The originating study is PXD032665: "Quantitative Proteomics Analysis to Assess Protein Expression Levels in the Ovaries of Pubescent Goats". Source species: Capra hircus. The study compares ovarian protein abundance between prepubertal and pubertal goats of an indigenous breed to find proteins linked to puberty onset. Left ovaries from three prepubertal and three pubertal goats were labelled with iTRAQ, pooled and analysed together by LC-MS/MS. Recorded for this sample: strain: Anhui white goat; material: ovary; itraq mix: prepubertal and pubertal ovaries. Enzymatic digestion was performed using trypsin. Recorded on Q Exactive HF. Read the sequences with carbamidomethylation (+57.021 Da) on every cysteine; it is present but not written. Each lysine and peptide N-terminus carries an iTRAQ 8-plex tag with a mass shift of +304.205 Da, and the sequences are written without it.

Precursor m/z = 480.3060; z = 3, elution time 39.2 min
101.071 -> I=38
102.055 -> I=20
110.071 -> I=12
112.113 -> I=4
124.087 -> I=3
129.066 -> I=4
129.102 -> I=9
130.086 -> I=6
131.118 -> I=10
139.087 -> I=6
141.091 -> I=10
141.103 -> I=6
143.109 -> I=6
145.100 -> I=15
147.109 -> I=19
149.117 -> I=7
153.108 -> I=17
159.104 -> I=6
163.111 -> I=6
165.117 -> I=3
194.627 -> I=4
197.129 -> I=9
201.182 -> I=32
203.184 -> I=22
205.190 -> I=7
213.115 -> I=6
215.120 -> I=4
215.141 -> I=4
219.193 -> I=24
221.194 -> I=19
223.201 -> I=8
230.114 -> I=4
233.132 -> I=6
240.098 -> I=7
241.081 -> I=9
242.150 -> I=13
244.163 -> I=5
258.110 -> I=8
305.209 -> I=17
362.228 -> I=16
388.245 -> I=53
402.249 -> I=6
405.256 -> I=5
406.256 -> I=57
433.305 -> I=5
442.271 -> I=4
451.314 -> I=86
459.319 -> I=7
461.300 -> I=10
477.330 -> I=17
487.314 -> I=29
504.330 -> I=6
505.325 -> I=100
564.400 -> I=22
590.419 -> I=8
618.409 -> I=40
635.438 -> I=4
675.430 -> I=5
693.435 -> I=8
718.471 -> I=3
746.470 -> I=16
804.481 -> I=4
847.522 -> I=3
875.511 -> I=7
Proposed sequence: TVLQELK
Confidence: strong, 95%
Modifications: only the fixed ones | Explained intensity: 54% | Residues the ladder does not order: none
Assignments:
451.314,y1
564.400,y2
693.435,y3
406.256,b1
505.325,b2
618.409,b3
746.470,b4
875.511,b5
433.305,y1-18
675.430,y3-18
804.481,y4-17
402.249,y4-18(2+)
487.314,b2-18
477.330,a2
590.419,a3
718.471,a4
242.150,int LQ
101.071,Q immonium
102.055,E immonium
305.209,tag ion